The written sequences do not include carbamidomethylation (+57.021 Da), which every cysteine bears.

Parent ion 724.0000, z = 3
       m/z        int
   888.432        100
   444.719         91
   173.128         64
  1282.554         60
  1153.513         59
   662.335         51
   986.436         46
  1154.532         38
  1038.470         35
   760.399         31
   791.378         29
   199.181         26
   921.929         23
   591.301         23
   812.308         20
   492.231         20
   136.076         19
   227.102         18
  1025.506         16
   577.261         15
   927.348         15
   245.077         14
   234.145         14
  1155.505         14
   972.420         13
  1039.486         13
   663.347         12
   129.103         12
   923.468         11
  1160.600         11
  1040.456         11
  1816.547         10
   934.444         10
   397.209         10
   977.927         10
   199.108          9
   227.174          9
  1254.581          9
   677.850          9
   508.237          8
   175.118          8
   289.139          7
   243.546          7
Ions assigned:
- 129.103: y1-H2O
- 136.076: immonium Y
- 199.108: internal-EP-CO
- 199.181: a2
- 227.102: internal-EP
- 227.174: b2
- 234.145: y2
- 245.077: internal-DE
- 397.209: internal-PEAV
- 444.719: y8^2+
- 492.231: y4
- 577.261: b9^2+
- 591.301: y5
- 662.335: y6
- 760.399: b6
- 791.378: y7
- 888.432: y8
- 923.468: b7
- 972.420: y16^2+
- 1153.513: b9
- 1282.554: b10
Peptide: LLDRFDYDDEPEAVEESK
Confidence: near certain
Elemental formula: C94H140N22O37; Monoisotopic mass: 2168.9750 Da; Backbone bonds with an ion: 10 of 17; Organism: Homo sapiens; Observed mass: 2168.978 Da; Residues the ladder does not order: D3-D6, S17-K18

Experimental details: The specimen is from Homo sapiens. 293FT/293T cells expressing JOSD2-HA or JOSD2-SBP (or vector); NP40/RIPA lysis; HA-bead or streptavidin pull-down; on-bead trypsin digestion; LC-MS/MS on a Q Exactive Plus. Experimental condition: material: cell lysate affinity pull-down. Digestion: trypsin. MS2 spectra: HCD, acquired on Q Exactive Plus.